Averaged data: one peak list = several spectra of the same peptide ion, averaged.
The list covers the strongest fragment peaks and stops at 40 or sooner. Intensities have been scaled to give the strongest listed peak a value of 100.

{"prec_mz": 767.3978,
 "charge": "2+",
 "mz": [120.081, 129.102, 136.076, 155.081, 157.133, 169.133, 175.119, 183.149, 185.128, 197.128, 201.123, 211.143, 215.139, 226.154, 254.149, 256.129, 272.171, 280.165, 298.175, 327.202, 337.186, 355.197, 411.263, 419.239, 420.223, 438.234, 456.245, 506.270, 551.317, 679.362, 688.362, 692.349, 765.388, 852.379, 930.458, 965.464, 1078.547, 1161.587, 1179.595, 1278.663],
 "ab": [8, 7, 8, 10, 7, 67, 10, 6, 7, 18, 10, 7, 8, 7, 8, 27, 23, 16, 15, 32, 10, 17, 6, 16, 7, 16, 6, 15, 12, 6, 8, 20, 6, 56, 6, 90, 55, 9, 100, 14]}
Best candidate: TGPVTILC(cam)WSFPR
Confidence: 0.99
PTMs: carbamidomethylation on C8; Chemical formula: C71H108N18O18S; Calculated mass: 1532.7810 Da; Share of listed intensity explained: 91%; Protein's organism: Escherichia coli; Residues whose order the peaks leave open: T1-G2
Annotated peaks: 175.119 y(1) +R, 272.171 y(2) +P, 419.239 y(3) +F, 506.270 y(4) +S, 692.349 y(5) +W, 852.379 y(6) +C(cam), 965.464 y(7) +L, 1078.547 y(8) +I, 1179.595 y(9) +T, 1278.663 y(10) +V, 688.362 y(11)^2 +P, 256.129 b(3) +TGP, 355.197 b(4) +V, 456.245 b(5) +T, 1161.587 y(9)-H2O, 679.362 y(11)-H2O^2, 337.186 b(4)-H2O, 438.234 b(5)-H2O, 551.317 b(6)-H2O, 327.202 a(4), 155.081 int(GP), 169.133 int(PV-CO), 197.128 int(PV), 201.123 int(VT), 215.139 int(TI), 254.149 int(GPV), 280.165 int(PVT-H2O), 298.175 int(PVT), 411.263 int(PVTI), 120.081 Imm-F

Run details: Organism: Escherichia coli. Fragmentation used: HCD.